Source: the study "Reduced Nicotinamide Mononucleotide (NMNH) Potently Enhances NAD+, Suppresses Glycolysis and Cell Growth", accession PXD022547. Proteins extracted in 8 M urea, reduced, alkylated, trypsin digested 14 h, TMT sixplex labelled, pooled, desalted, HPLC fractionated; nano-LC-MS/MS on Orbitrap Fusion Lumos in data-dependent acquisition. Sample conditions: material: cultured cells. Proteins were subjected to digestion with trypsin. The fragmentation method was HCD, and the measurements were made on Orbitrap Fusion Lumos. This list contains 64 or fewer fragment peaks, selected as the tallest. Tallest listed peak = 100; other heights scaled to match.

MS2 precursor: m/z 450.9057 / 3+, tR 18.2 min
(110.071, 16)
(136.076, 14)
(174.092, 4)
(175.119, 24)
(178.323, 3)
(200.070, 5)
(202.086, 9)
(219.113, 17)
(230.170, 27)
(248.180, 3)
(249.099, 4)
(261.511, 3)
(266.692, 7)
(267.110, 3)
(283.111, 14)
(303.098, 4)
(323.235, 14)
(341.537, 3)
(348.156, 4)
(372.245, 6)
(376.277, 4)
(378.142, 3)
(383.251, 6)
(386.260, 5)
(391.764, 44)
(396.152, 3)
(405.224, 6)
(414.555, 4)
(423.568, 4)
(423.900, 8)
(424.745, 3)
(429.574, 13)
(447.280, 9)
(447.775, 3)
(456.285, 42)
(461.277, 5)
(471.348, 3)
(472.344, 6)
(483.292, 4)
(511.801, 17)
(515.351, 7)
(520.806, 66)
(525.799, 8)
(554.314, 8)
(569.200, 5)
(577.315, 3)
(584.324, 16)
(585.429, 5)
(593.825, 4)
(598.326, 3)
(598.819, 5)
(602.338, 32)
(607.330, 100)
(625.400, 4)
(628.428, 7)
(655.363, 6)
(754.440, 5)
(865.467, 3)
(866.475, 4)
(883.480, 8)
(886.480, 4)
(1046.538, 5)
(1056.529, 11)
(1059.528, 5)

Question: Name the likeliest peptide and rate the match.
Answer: M[Oxidation]YEEHLK[TMT6plex]R (99%)

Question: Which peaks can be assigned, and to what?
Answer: 520.806 [y6(2+)], 391.764 [y4(2+)], 456.285 [y5(2+)], 602.338 [y7(2+)], 230.170 [whole tag], 175.119 [y1], 511.801 [y6-H2O(2+)], 110.071 [H immonium], 136.076 [Y immonium], 323.235 [y3(2+)], 283.111 [a2], 429.574 [prec-CH4SO(3+)], 447.280 [y5-H2O(2+)], 266.692 [y2(2+)], 515.351 [y2-NH3], 628.428 [y3-NH3], 383.251 [y4-NH3(2+)], 249.099 [int EH-H2O], 593.825 [y7-NH3(2+)], 447.775 [y5-NH3(2+)], 471.348 [int LK[TMT6plex]], 396.152 [int EEH], 267.110 [int EH], 378.142 [int EEH-H2O]

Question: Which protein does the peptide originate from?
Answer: Enhancer of rudimentary homolog (ERH, P84090), residues 35 to 42.